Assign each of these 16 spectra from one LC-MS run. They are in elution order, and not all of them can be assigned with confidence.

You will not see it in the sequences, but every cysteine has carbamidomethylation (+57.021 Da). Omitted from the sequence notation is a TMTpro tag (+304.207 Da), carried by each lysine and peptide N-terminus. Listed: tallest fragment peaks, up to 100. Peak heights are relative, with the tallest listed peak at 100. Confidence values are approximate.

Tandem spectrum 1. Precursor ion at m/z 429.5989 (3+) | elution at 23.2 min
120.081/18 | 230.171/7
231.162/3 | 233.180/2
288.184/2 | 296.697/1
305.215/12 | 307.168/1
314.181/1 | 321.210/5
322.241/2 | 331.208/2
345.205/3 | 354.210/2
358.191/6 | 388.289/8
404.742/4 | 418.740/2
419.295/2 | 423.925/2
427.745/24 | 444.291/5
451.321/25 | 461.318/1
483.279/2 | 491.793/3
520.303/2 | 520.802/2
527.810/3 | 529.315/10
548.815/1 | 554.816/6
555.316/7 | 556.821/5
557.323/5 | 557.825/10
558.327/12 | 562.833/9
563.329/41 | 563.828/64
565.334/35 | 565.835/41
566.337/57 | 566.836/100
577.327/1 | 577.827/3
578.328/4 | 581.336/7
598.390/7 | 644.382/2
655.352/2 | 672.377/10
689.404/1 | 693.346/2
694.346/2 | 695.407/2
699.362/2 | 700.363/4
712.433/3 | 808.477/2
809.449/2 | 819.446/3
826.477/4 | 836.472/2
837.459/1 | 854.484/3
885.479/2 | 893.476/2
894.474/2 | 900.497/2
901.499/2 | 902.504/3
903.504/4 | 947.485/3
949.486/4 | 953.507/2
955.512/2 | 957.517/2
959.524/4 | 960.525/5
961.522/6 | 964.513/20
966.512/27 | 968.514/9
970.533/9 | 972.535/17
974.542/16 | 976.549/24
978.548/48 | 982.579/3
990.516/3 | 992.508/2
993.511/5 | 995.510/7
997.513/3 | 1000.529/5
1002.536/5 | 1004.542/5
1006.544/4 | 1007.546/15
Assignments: no assignments
Candidates: unassigned

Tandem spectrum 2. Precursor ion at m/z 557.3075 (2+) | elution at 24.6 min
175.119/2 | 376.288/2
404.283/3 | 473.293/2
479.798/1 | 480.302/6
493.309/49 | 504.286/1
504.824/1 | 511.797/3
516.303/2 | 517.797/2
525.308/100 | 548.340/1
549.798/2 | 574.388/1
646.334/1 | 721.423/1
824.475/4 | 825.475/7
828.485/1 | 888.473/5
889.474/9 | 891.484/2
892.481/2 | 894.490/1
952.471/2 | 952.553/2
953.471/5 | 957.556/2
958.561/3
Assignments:
* 525.308 = parent-CH4SO²⁺
* 404.283 = b_1
* 376.288 = a_1
* 175.119 = y_1
* 646.334 = y_6-CH4SO
* 721.423 = b_4
* 574.388 = b_3
Candidates:
* VLGM[Oxidation]M[Oxidation]AR (fairly confident)

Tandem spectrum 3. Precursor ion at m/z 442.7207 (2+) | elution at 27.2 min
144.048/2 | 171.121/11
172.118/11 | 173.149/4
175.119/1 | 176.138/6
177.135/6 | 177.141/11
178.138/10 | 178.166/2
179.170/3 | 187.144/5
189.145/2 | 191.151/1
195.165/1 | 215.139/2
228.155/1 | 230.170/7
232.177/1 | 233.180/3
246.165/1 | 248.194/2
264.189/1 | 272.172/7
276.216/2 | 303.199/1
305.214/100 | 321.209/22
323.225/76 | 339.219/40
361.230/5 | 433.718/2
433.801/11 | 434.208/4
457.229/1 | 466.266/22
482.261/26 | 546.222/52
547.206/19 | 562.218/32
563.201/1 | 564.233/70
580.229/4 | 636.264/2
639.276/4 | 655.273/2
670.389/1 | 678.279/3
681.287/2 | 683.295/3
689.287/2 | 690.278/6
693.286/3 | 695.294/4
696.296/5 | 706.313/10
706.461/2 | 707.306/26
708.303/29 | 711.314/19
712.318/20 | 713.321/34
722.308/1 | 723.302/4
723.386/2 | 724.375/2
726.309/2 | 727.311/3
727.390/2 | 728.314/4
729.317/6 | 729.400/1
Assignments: no assignments
Candidates: none found

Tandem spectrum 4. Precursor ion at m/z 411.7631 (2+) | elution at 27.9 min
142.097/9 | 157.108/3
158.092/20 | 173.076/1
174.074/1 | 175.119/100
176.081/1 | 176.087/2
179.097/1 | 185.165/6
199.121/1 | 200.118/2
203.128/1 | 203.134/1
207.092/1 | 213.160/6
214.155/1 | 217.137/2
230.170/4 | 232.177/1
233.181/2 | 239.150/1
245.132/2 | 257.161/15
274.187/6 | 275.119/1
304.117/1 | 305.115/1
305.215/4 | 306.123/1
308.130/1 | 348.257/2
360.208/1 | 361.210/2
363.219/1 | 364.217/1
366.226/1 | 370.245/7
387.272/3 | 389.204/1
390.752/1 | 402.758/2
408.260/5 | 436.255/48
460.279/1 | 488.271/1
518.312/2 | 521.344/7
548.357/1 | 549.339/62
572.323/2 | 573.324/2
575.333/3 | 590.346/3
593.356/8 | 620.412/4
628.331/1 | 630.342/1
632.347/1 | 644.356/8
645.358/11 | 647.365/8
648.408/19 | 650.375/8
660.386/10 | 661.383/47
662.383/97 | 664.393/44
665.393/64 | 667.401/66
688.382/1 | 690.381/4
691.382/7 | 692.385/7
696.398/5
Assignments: no assignments
Candidates: unidentified

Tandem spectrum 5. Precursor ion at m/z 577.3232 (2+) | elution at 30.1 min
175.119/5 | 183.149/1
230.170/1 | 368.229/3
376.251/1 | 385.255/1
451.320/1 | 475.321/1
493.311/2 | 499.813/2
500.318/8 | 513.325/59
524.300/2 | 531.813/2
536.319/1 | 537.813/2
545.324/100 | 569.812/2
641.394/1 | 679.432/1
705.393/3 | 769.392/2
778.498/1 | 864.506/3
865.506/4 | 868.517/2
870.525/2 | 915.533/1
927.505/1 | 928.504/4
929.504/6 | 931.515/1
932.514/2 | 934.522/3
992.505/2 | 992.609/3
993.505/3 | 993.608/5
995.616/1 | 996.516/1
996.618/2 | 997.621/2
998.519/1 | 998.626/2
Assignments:
* 545.324 = parent-CH4SO²⁺
* 175.119 = y_1
* 368.229 = y_3-NH3
* 705.393 = b_4-CH4SO
* 769.392 = b_4
* 915.533 = b_6-CH4SO
* 385.255 = y_3
Candidates:
* M[Oxidation]M[Oxidation]GIPIR (fairly confident)

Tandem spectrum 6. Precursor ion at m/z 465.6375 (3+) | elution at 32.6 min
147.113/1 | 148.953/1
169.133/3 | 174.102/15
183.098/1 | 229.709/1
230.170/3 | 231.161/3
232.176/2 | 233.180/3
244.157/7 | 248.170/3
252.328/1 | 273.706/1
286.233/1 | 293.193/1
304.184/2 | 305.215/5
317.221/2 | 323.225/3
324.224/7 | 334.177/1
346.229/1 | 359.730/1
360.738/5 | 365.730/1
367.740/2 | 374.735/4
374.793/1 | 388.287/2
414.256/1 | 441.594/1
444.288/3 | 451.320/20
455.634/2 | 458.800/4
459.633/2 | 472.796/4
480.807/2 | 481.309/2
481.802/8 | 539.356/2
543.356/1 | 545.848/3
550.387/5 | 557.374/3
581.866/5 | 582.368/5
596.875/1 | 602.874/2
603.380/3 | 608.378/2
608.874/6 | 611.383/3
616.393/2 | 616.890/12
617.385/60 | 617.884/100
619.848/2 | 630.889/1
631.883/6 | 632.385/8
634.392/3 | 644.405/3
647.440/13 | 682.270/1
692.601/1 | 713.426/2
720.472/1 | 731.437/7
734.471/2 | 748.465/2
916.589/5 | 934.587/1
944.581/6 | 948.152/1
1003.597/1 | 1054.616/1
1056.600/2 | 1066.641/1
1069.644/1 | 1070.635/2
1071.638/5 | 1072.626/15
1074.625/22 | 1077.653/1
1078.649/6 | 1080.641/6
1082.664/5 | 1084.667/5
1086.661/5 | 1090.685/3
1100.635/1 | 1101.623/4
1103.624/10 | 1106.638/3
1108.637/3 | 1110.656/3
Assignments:
* 451.320 = y_1
* 647.440 = y_3
* 731.437 = b_4-NH3
* 324.224 = y_3²⁺
* 944.581 = b_6
* 916.589 = a_6
* 305.215 = whole tag
* 550.387 = y_2
* 374.735 = b_4²⁺
* 472.796 = b_6²⁺
* 231.161 = b_1²⁺
* 644.405 = b_3-NH3
* 557.374 = b_2-NH3
* 734.471 = y_4
* 459.633 = parent-H2O³⁺
* 748.465 = b_4
* 367.740 = y_4²⁺
* 414.256 = b_5-H2O²⁺
* 365.730 = b_4-H2O²⁺
* 934.587 = y_6
* 720.472 = a_4
Candidates:
* RLSSPVK (leaning)

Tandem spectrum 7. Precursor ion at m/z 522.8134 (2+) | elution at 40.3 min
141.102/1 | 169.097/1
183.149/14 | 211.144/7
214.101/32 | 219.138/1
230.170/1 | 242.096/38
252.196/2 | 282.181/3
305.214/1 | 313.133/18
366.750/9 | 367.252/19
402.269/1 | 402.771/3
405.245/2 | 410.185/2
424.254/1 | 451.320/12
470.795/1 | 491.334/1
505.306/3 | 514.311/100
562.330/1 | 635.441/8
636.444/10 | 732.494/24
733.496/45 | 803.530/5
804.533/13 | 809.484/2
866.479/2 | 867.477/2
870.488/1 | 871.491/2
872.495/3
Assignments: no assignments
Candidates: no confident match

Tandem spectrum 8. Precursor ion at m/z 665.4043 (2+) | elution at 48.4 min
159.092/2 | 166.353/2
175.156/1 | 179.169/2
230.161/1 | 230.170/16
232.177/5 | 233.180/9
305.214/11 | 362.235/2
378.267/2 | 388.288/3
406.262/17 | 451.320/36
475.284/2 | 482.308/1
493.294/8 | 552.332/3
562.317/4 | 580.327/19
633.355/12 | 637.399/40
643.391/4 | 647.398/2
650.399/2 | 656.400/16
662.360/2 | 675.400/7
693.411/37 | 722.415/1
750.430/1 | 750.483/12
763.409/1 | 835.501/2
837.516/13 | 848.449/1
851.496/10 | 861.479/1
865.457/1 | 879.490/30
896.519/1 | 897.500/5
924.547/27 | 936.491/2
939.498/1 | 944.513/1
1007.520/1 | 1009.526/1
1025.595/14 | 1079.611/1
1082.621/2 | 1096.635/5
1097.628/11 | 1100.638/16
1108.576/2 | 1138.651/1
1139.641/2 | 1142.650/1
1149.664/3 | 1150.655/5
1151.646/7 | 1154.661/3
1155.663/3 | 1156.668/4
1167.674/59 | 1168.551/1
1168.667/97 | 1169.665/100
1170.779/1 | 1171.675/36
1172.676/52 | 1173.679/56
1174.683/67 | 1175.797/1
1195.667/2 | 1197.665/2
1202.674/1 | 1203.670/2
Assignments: no assignments
Candidates: unidentified

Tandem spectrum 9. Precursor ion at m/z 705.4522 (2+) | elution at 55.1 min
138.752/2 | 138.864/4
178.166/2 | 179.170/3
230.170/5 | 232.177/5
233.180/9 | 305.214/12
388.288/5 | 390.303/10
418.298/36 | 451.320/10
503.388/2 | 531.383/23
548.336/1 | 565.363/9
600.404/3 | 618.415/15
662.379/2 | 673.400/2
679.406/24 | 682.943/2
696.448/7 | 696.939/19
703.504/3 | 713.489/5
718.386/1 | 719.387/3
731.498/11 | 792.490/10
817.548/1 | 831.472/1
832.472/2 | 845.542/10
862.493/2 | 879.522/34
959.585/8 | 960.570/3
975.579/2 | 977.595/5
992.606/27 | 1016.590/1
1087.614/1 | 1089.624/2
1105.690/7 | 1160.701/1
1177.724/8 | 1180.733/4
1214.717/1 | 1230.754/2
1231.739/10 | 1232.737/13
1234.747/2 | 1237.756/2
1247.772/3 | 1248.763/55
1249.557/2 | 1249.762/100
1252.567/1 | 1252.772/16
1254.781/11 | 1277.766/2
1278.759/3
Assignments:
* 418.298 = b_1
* 879.522 = y_5
* 992.606 = y_6
* 679.406 = y_3
* 531.383 = b_2
* 696.939 = parent-NH3²⁺
* 618.415 = b_3
* 305.214 = whole tag
* 731.498 = b_4
* 792.490 = y_4
* 451.320 = y_1
* 390.303 = a_1
* 845.542 = b_5
* 565.363 = y_2
* 959.585 = b_6
* 696.448 = parent-H2O²⁺
* 713.489 = b_4-H2O
* 703.504 = a_4
* 600.404 = b_3-H2O
* 503.388 = a_2
* 662.379 = y_3-NH3
* 975.579 = y_6-NH3
* 862.493 = y_5-NH3
* 548.336 = y_2-NH3
* 817.548 = a_5
Candidates:
* LISINNK (fairly confident)

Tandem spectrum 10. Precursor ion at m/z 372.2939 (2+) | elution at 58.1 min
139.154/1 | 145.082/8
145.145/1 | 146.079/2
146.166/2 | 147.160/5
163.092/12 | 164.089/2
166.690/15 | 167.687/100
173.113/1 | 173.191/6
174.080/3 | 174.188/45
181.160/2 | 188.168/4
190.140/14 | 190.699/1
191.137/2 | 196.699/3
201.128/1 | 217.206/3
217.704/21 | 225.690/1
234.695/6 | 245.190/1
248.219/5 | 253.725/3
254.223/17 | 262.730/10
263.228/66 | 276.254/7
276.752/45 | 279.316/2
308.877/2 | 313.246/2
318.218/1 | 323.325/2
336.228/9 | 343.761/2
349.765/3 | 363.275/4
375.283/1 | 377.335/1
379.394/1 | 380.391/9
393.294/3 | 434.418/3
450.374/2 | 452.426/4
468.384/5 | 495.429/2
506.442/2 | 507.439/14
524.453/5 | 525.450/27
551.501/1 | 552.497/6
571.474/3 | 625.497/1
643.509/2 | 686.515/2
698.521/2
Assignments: no assignments
Candidates: none found

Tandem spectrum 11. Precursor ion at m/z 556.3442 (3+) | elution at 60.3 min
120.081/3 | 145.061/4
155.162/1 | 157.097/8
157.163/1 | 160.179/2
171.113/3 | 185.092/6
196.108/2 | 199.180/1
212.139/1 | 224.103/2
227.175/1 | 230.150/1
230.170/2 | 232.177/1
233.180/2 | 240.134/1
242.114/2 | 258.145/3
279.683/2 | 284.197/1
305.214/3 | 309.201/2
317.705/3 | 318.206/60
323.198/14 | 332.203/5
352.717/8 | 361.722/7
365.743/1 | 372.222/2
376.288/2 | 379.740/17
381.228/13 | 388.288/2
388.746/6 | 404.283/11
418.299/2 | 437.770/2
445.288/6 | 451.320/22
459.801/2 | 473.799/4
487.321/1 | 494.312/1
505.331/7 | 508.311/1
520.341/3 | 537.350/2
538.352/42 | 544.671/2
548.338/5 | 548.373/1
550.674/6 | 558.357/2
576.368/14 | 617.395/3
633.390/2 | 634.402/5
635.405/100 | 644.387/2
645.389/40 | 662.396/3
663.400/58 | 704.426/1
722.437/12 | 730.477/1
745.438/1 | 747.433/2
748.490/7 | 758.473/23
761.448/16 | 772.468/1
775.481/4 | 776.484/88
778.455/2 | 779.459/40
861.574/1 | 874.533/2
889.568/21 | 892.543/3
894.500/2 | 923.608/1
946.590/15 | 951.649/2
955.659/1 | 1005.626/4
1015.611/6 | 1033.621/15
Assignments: no assignments
Candidates: unassigned

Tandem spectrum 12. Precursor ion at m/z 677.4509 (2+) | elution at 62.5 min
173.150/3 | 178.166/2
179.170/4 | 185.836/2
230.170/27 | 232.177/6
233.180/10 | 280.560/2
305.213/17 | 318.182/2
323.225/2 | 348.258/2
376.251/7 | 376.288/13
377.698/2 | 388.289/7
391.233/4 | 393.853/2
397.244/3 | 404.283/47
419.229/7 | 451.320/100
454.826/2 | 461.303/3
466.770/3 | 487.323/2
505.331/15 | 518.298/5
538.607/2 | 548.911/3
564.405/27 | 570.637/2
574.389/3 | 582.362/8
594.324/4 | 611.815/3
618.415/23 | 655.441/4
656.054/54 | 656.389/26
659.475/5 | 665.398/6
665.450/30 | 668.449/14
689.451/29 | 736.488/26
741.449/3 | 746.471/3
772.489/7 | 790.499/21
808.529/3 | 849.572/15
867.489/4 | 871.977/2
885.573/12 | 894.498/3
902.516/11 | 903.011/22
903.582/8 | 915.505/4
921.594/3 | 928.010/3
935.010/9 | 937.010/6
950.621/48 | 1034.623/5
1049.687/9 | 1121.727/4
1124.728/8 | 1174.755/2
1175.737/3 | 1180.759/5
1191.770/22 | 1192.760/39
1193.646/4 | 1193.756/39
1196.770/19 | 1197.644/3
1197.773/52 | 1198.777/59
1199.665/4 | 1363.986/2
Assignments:
* 451.320 = y_1
* 950.621 = y_6
* 404.283 = b_1
* 665.450 = y_3
* 689.451 = b_4
* 564.405 = y_2
* 736.488 = y_4
* 618.415 = b_3
* 790.499 = b_5
* 305.213 = whole tag
* 849.572 = y_5
* 505.331 = b_2
* 668.449 = parent-H2O²⁺
* 376.288 = a_1
* 885.573 = b_6-H2O
* 903.582 = b_6
* 772.489 = b_5-H2O
* 487.323 = b_2-H2O
Candidates:
* VTLATLK (fairly confident)

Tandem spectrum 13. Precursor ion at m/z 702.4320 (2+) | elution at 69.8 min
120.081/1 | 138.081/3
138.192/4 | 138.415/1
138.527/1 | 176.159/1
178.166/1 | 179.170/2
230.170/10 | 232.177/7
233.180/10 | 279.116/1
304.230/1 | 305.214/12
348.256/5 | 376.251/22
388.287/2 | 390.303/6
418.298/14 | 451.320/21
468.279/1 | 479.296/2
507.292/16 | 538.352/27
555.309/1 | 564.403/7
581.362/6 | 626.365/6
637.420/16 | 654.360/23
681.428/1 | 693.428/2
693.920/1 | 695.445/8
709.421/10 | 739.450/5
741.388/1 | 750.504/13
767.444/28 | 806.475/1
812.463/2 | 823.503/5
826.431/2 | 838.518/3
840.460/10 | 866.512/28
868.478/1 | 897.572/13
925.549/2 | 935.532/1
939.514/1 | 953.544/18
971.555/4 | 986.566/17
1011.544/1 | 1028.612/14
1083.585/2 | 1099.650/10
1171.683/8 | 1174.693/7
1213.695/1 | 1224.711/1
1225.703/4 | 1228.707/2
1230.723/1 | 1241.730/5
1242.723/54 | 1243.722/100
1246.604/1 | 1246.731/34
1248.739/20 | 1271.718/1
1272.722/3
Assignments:
* 767.444 = b_4
* 866.512 = b_5
* 538.352 = y_2
* 654.360 = b_3
* 376.251 = b_1
* 451.320 = y_1
* 953.544 = b_6
* 507.292 = b_2
* 637.420 = y_3
* 1028.612 = y_6
* 750.504 = y_4
* 897.572 = y_5
* 305.214 = whole tag
* 626.365 = a_3
* 348.256 = a_1
* 739.450 = a_4
* 838.518 = a_5
* 693.428 = parent-H2O²⁺
* 479.296 = a_2
* 925.549 = a_6
* 693.920 = parent-NH3²⁺
* 120.081 = imm(F)
* 935.532 = b_6-H2O
Candidates:
* AMFLVSK (confident)

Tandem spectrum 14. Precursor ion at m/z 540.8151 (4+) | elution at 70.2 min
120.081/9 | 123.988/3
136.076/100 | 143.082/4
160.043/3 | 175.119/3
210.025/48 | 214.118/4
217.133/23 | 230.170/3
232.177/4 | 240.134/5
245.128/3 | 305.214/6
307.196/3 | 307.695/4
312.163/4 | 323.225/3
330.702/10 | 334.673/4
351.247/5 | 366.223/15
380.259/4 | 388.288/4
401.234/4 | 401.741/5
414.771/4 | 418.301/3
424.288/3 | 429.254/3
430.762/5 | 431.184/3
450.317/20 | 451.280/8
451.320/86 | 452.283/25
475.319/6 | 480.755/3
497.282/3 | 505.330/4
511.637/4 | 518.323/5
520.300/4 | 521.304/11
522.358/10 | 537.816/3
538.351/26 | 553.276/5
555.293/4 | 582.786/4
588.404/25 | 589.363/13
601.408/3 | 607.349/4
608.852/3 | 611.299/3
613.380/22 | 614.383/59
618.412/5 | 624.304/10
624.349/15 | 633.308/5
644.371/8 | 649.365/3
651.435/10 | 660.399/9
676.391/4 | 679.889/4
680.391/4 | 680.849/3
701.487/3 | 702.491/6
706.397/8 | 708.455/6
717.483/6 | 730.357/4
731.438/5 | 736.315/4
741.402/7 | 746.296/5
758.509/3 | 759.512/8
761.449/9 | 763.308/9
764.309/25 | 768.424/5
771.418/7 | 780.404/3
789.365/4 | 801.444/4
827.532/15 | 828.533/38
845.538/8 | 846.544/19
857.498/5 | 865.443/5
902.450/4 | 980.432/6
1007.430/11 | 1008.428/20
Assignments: no assignments
Candidates: no peptide assigned

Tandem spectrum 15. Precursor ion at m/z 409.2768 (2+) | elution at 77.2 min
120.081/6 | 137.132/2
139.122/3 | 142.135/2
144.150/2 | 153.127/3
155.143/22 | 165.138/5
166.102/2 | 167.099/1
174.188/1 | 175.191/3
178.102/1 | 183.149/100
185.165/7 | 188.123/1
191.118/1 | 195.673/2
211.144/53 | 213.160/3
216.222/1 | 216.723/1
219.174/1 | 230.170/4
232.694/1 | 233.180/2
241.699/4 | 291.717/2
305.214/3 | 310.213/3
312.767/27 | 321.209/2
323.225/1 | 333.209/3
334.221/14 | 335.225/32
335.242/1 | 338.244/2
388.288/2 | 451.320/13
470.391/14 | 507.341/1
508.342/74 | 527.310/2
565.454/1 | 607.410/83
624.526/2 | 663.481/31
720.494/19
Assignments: no assignments
Candidates: unknown

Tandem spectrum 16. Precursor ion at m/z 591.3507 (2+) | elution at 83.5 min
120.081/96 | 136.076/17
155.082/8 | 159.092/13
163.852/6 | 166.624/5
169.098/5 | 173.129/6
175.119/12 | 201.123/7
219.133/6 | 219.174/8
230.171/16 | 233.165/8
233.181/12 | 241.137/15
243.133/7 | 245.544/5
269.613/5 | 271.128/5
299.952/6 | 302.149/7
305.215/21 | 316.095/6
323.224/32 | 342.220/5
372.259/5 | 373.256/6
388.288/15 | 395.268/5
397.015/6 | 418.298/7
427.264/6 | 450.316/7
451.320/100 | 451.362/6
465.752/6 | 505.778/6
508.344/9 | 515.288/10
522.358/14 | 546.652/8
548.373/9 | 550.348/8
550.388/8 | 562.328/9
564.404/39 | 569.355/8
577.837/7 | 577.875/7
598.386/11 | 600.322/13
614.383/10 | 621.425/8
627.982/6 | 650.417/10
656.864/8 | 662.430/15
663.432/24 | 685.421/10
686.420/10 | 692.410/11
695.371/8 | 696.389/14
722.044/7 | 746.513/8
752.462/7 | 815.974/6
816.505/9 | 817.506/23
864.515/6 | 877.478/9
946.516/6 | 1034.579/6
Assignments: no assignments
Candidates: no confident match

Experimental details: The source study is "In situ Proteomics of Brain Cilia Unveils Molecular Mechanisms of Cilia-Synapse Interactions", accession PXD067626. In terms of species, the sample is from Mus musculus. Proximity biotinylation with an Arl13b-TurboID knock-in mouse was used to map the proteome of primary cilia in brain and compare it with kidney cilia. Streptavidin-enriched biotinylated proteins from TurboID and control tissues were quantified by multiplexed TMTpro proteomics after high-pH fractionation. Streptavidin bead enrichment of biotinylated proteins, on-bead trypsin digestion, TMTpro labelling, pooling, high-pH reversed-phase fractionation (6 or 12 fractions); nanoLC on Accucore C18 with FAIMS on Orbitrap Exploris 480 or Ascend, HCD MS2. Conditions of this sample: extract: streptavidin-enriched biotinylated proteins; fraction: fraction 11. The enzyme used for digestion was trypsin. Fragmentation = HCD.